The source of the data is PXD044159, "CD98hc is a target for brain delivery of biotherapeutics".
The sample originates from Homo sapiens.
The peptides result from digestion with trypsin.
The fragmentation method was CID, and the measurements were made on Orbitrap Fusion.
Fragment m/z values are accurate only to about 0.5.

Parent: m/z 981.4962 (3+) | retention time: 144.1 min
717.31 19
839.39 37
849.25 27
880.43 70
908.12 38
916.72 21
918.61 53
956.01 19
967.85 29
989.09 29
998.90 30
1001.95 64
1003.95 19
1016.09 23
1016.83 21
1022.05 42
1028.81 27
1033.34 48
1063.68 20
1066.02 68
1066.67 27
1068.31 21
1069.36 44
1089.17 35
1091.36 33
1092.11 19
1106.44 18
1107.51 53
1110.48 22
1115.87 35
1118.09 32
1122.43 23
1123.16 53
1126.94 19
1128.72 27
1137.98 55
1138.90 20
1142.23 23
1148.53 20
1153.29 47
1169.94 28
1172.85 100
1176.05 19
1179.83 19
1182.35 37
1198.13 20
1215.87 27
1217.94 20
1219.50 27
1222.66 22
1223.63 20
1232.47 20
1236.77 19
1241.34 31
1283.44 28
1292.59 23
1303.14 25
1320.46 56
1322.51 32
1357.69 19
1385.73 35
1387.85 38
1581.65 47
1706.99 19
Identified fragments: 880.43 [y8]; 1179.83 [y10 +WL]; 1236.77 [y11 +G]; 908.12 [y16 2+]; 918.61 [b6]; 1128.72 [b8 +PL]; 1215.87 [b9 +S]; 1706.99 [b13]; 1357.69 [b10-H2O]; 1219.50 [y22 2+ or y11-NH3]
Top hit: (tmt)-LYLQGNPLSC(cam)C(cam)GNGWLAAQLHQGR, strong, 90%
PTMs: a TMT 6/10/11-plex tag on the N-terminus, carbamidomethylation on C10 and carbamidomethylation on C11
Share of listed intensity explained: 15%
Bond coverage: 6 of 23
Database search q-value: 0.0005
Source protein: Transforming growth factor beta activator LRRC32 (LRRC32, Q14392)
Location: 566-589
Neutral mass: 2941.467 Da